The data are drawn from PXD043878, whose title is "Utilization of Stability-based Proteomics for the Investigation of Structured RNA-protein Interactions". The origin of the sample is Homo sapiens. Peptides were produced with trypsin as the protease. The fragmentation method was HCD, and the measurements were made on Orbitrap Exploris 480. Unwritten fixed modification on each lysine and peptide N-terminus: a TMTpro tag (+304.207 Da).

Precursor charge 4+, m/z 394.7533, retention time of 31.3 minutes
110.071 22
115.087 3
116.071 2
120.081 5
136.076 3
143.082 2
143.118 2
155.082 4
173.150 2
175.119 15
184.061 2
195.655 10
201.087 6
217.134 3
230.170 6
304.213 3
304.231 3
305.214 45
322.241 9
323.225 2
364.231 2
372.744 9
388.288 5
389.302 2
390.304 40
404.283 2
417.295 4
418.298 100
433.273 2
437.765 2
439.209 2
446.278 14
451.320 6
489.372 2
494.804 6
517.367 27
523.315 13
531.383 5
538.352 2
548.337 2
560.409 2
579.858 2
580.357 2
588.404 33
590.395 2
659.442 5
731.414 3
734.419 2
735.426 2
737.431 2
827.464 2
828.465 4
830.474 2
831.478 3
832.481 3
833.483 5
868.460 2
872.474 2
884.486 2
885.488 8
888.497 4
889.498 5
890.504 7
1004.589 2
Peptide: ILGPFHKR
Confidence: firm
Formula: C62[13C]14H124N16[15N]4O15 | Monoisotopic mass: 1574.9906 Da | Mass error: -4.1 ppm | Explained intensity: 65% | Cleavages seen: 7 of 7 | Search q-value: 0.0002 | Species: Homo sapiens
Fragment matches:
* 418.298 = b1
* 305.214 = cleaved tag
* 390.304 = a1
* 588.404 = b3
* 110.071 = Imm-H
* 175.119 = y1
* 446.278 = y4++
* 523.315 = y6++
* 372.744 = y3++
* 494.804 = y5++
* 120.081 = Imm-F
* 531.383 = b2
* 155.082 = internal-GP
* 304.213 = y2++
* 439.209 = internal-GPFH
* 560.409 = a3
* 364.231 = y3-NH3++
* 437.765 = y4-NH3++
* 590.395 = y2-NH3
* 580.357 = y7++ 13C
* 579.858 = y7++